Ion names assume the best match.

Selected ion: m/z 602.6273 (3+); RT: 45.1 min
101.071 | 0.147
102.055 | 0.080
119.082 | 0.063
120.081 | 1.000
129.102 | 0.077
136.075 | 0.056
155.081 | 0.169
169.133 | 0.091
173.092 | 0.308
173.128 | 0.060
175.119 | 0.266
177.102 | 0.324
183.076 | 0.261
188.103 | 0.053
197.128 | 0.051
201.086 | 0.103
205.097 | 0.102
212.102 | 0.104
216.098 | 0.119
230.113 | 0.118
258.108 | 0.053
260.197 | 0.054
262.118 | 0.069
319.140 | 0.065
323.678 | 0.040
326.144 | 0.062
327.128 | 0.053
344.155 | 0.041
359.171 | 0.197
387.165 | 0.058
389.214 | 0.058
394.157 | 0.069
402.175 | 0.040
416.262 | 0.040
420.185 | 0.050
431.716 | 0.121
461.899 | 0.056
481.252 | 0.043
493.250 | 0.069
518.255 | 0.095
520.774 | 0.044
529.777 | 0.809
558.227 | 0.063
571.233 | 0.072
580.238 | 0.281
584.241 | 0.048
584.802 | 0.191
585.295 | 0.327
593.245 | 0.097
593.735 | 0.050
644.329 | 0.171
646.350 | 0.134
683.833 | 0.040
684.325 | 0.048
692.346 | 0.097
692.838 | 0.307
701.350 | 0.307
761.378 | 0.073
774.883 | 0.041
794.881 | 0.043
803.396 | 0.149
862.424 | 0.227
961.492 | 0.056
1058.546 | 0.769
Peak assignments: 120.081 -> immonium F, 529.777 -> y9^2, 1058.546 -> y9, 585.295 -> y10-NH3^2, 177.102 -> internal-GF-CO, 173.092 -> a2, 692.838 -> y12-NH3^2, 701.350 -> y12^2, 175.119 -> y1, 183.076 -> b2-H2O, 862.424 -> y7, 584.802 -> y10-H2O^2, 644.329 -> y11^2, 803.396 -> y14^2, 101.071 -> immonium Q, 646.350 -> y5, 431.716 -> y7^2, 216.098 -> internal-NT, 230.113 -> a3, 201.086 -> b2, 205.097 -> internal-GF, 692.346 -> y12-H2O^2, 518.255 -> y4, 169.133 -> internal-PV-CO, 102.055 -> a1, 761.378 -> y6, 262.118 -> internal-FN, 319.140 -> internal-GFN, 326.144 -> internal-NTQ-H2O, 387.165 -> b4-H2O, 389.214 -> y3, 961.492 -> y8, 188.103 -> internal-NT-CO, 258.108 -> b3, 197.128 -> internal-PV, 420.185 -> internal-GFNT, 520.774 -> y9-H2O^2, 794.881 -> y14-NH3^2, 481.252 -> y8^2, 344.155 -> internal-NTQ, 774.883 -> y13^2, 323.678 -> y5^2
What it could be:
#1 EAGFNTQPVTDKEVDR 99%
Modifications: none
Formula: C76H120N22O29
Share of listed intensity explained: 81%
Backbone bonds with an ion: 12 of 15
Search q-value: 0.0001

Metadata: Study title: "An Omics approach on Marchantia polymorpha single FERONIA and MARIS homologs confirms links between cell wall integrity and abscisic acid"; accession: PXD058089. Sample origin: Marchantia polymorpha. Enzyme: trypsin. Fragmentation by HCD; spectra measured on Q Exactive Plus.